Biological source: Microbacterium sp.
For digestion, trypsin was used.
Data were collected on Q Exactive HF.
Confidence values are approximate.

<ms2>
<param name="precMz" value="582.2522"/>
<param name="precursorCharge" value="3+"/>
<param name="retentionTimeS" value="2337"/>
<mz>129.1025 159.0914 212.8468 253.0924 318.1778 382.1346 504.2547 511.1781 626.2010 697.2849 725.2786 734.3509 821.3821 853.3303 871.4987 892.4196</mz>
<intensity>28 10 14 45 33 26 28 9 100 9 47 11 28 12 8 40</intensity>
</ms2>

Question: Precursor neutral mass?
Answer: 1743.735 Da, which is the difference m/z − 1.00728 multiplied by 3.

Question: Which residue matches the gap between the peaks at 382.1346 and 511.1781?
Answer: The gap comes to 129.0435. The residue that fits is glutamate (E), residue mass 129.0426.

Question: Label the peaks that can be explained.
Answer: [(318.1778, "y3"), (504.2547, "y4"), (734.3509, "y6"), (821.3821, "y7"), (892.4196, "y8"), (253.0924, "b2"), (382.1346, "b3"), (511.1781, "b4"), (626.2010, "b5"), (725.2786, "b6"), (853.3303, "b7"), (129.1025, "y1-H2O"), (159.0914, "immonium W")]

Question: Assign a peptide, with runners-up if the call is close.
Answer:
1) DHEEDVQASTEWGNK	0.99

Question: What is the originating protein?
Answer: PspA/IM30 family protein (NMQ05_11045, A0ACD4B208, Microbacterium maritypicum), residues 63 to 77 (shared; other genes: 2).

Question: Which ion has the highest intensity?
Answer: mz=626.2010; ion=b5; description=the first 5 residues (DHEED), charge 1+